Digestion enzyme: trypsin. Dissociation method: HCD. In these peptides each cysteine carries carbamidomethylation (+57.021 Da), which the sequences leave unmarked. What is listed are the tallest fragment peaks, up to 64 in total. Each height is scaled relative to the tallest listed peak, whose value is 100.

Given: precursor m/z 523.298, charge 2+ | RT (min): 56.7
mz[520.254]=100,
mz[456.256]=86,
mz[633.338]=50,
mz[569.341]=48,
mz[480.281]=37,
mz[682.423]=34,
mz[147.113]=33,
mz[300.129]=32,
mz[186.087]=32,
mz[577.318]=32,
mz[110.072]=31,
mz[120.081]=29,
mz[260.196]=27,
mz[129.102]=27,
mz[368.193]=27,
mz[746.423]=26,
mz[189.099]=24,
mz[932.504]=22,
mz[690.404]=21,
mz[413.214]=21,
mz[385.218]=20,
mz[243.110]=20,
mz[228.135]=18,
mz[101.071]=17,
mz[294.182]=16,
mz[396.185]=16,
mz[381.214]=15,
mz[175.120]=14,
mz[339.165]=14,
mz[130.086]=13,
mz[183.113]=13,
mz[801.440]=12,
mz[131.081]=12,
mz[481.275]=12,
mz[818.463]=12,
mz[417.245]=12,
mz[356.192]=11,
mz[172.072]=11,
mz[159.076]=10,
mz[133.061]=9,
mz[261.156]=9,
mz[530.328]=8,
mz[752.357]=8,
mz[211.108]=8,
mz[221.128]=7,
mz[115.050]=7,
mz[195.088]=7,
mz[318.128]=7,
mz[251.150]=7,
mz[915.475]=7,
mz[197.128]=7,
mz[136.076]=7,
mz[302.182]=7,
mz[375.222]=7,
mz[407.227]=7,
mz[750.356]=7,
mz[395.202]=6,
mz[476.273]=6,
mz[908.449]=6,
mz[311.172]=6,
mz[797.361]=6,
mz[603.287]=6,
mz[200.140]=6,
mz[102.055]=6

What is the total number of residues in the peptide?
9 amino acid residues.

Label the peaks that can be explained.
y1+ +K = 147.113, y2+ +L = 260.196, y3+ +D = 375.222, y4+ +T = 476.273, y5+ +T = 577.318, y6+ +I = 690.404, y7+ +Q = 818.463, y8+ +N = 932.504, b2+ +IN = 228.135, b3+ +Q = 356.192, y1-H2O+ = 129.102, y1-NH3+ = 130.086, y7-NH3+ = 801.440, y8-NH3+ = 915.475, b2-NH3+ = 211.108, b3-NH3+ = 339.165, a2+ = 200.140, internal TTD = 318.128, Imm-Q = 101.071

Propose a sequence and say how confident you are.
INQITTDLK
Assignment confidence: very strong, 99%

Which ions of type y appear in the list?
y1, y2, y3, y4, y5, y6, y7 and y8.

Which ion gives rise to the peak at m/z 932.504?
Ion y8+ is the peak at m/z 932.504: the last 8 residues (NQITTDLK), charge 1+.